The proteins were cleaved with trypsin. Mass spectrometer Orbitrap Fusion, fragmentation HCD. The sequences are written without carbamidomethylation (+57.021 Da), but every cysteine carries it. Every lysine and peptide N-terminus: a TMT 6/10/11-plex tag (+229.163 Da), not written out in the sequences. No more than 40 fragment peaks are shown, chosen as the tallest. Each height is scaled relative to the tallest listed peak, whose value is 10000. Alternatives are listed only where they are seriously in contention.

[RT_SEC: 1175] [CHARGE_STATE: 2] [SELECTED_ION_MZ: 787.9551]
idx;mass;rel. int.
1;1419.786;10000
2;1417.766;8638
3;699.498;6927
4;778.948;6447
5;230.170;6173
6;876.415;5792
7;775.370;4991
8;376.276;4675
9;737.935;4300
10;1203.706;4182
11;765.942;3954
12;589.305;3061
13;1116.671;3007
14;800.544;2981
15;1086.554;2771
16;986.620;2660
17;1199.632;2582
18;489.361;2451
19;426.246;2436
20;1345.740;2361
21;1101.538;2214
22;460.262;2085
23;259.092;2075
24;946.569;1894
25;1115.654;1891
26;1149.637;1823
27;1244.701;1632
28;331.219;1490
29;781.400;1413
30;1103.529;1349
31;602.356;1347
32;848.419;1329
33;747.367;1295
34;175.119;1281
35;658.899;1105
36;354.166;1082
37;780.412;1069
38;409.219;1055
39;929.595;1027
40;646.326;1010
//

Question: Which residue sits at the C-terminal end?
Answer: The residue is lysine (K).

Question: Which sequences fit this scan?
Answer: {"TEEGETPLLK": "near certain"}

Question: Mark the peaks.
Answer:
cleaved tag: 230.170
int(EE): 259.092
b1+: 331.219
y1+: 376.276
b2+: 460.262
y2+: 489.361
b3+: 589.305
b4+: 646.326
y4+: 699.498
b5+: 775.370
prec-H2O++: 778.948
y5+: 800.544
a6+: 848.419
b6+: 876.415
y6+: 929.595
y7+: 986.620
b8+: 1086.554
y8+: 1115.654
b9+: 1199.632
y9+: 1244.701

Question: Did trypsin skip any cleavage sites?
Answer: No missed cleavages.

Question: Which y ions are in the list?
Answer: y1, y2, y4, y5, y6, y7, y8 and y9.

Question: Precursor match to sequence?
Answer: With a calculated m/z of 787.9557, the error comes to -0.8 ppm.

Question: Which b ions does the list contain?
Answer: b1, b2, b3, b4, b5, b6, b8 and b9.